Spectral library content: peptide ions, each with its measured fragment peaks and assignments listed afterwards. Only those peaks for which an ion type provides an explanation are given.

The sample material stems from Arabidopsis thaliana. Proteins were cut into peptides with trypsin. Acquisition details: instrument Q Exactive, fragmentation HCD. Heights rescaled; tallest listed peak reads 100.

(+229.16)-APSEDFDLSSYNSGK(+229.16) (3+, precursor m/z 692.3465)
120.080 (71%) "Imm-F"
136.075 (68%) "Imm-Y"
183.112 (4%) "int LS-H2O"
201.122 (10%) "int LS"
202.082 (4%) "int NS"
223.106 (15%) "int SY-CO"
229.117 (2%) "int DL"
230.169 (44%) "whole tag"
235.108 (6%) "int DF-CO"
245.074 (2%) "int ED"
251.102 (4%) "int SY"
263.102 (19%) "int DF"
273.212 (8%) "a1"
278.113 (7%) "int YN"
301.206 (31%) "b1"
308.684 (3%) "y4-H2O^2"
309.178 (3%) "y4-NH3^2"
376.274 (19%) "y1"
378.127 (8%) "int DFD"
398.259 (3%) "b2"
429.161 (4%) "int PSED"
433.296 (41%) "y2"
457.294 (3%) "a3"
467.278 (2%) "b3-H2O"
485.291 (12%) "b3"
502.317 (4%) "y3-H2O"
520.327 (51%) "y3"
586.337 (6%) "a4"
596.322 (2%) "b4-H2O"
614.332 (28%) "b4"
617.343 (20%) "y4-NH3"
634.369 (52%) "y4"
711.354 (6%) "b5-H2O"
729.358 (85%) "b5"
797.428 (18%) "y5"
848.428 (3%) "a6"
867.441 (5%) "y6-NH3"
876.428 (11%) "b6"
884.467 (15%) "y6"
953.482 (3%) "y7-H2O"
954.474 (5%) "y7-NH3"
971.488 (12%) "y7"
972.507 (6%) "y7 M+1"
991.453 (100%) "b7"
1104.543 (6%) "b8"
1173.561 (3%) "b9-H2O"
1260.586 (7%) "b10-H2O"
Estimated probability: 99%

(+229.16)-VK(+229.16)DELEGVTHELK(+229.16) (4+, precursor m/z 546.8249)
110.071 (100%) "Imm-H"
211.118 (3%) "int TH-CO"
221.102 (2%) "int TH-H2O"
230.169 (17%) "whole tag"
239.112 (8%) "int TH"
249.097 (2%) "int HE-H2O"
267.107 (5%) "int HE"
301.242 (1%) "a1"
329.237 (2%) "b1"
368.153 (2%) "int THE"
376.273 (24%) "y1"
378.231 (9%) "y4^2"
401.263 (14%) "b3^2"
428.755 (2%) "y5^2"
465.784 (12%) "b4^2"
489.357 (38%) "y2"
522.326 (8%) "b5^2"
522.827 (10%) "b5^2 M+1"
523.320 (5%) "b5^2 M+2"
542.570 (3%) "precursor-NH3^4"
542.822 (4%) "precursor-NH3^4 M+1"
586.846 (13%) "b6^2"
600.390 (5%) "y3-H2O"
615.357 (39%) "b7^2"
615.859 (58%) "b7^2 M+1"
618.399 (35%) "y3"
664.892 (14%) "b8^2"
706.409 (9%) "b9-H2O^2"
715.414 (11%) "b9^2"
755.456 (8%) "y4"
856.504 (3%) "y5"
1229.704 (3%) "b7"
1230.707 (3%) "b7 M+1"
Estimated probability: 99%

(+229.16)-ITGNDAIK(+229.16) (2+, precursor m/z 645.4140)
230.176 (100%) "whole tag"
315.267 (26%) "a1"
343.263 (34%) "b1"
376.285 (38%) "y1"
388.162 (2%) "int TGND"
416.318 (1%) "a2"
444.313 (6%) "b2"
473.339 (4%) "a3"
489.374 (8%) "y2"
501.334 (4%) "b3"
615.379 (5%) "b4"
636.399 (2%) "precursor-H2O^2"
636.901 (8%) "precursor-NH3^2"
637.394 (6%) "precursor-NH3^2 M+1"
658.419 (3%) "y4-NH3"
675.443 (4%) "y4"
730.411 (34%) "b5"
789.491 (3%) "y5"
801.449 (12%) "b6"
846.507 (7%) "y6"
886.547 (3%) "a7"
914.536 (9%) "b7"
947.560 (20%) "y7"
Estimated probability: 90%

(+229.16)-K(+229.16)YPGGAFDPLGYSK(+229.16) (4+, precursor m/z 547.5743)
120.083 (26%) "Imm-F"
136.078 (35%) "Imm-Y"
193.100 (9%) "int GY-CO"
221.096 (2%) "int GY"
230.173 (17%) "whole tag"
263.108 (3%) "int FD"
375.757 (4%) "b2^2"
376.283 (19%) "y1"
445.304 (2%) "y2-H2O"
452.794 (5%) "b4^2"
463.315 (37%) "y2"
481.306 (15%) "b5^2"
516.824 (29%) "b6^2"
587.439 (3%) "b1"
590.358 (11%) "b7^2"
626.381 (7%) "y3"
647.873 (100%) "b8^2"
665.394 (3%) "y4-H2O"
683.404 (31%) "y4"
696.404 (6%) "b9^2"
750.505 (3%) "b2"
1032.651 (3%) "b6"
1138.619 (5%) "y8-NH3"
1294.736 (3%) "b8"
1295.759 (2%) "b8 M+1"
Estimated probability: 99%

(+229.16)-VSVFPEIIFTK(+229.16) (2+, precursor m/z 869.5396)
230.172 (100%) "whole tag"
301.248 (21%) "a1"
329.247 (33%) "b1"
376.281 (26%) "y1"
416.274 (37%) "b2"
477.333 (25%) "y2"
487.351 (27%) "a3"
515.347 (40%) "b3"
662.420 (68%) "b4"
1076.680 (52%) "y7"
1223.741 (30%) "y8"
Estimated probability: 99%